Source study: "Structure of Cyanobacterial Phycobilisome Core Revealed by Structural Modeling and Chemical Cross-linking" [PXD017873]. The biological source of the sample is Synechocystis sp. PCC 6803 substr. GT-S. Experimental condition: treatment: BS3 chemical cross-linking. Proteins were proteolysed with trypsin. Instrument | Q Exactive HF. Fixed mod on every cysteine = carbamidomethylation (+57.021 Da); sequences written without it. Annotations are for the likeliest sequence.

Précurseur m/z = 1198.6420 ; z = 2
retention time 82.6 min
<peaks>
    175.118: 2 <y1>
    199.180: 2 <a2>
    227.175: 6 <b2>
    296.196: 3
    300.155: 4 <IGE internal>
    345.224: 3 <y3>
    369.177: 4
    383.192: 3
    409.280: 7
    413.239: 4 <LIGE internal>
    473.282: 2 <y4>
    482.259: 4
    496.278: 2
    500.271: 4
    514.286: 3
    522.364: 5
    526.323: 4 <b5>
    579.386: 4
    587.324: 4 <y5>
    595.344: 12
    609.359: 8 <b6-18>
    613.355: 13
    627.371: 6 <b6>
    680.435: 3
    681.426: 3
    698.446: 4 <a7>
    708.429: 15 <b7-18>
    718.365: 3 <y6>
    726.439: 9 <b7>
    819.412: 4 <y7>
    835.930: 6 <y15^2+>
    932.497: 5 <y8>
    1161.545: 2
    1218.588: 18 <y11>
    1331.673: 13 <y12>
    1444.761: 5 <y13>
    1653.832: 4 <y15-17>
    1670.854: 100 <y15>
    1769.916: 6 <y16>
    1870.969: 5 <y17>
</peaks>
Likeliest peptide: LLIGETVPEILGNDLTMNQGIR
Match probability: 99%
Alternative assignments: none
Formula: C104H178N28O34S
Calculated mass: 2395.2781 Da
Precursor error: -3.6 ppm
Bond coverage: 14 of 21
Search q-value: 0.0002
Protein match: Bacterioferritin BfrB (bfrB, P73287)
Location: 77-98
Residues the ladder does not order: I3-E5, P8-E9, G12-D14, G20-I21